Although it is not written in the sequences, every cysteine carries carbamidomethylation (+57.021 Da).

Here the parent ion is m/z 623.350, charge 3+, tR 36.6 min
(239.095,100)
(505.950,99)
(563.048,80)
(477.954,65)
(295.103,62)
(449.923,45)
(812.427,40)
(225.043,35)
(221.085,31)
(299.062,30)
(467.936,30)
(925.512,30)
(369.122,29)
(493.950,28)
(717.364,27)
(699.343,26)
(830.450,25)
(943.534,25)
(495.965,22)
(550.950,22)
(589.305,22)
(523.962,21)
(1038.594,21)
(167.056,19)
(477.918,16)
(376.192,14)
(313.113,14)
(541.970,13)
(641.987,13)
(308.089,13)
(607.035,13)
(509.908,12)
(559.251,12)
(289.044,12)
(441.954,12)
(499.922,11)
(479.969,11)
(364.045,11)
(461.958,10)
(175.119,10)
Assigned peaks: 175.119 [y1], 376.192 [y3], 589.305 [y5], 699.343 [b6], 717.364 [y6], 812.427 [b7], 830.450 [y7], 925.512 [b8], 943.534 [y8], 1038.594 [b9]
Ranked matches:
* VREEGQLILLQNVSNR, near certain
Formula: C79H138N26O26
Calculated mass: 1867.0276 Da
Bond coverage: 8 of 15
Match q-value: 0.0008
Protein match: 85/88 kDa calcium-independent phospholipase A2 (Pla2g6, P97819)
Neutral mass: 1867.028 Da

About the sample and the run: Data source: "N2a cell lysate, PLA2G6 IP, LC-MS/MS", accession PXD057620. Taxonomy: Mus musculus. Recorded for this sample: strain: N2a; material: cell lysate; treatment: IgG control pull-down; medium: DMEM with 10% fetal bovine serum; extract: co-immunoprecipitation, in-gel trypsin digest. Proteins were subjected to digestion with trypsin. Measured on Q Exactive (HCD).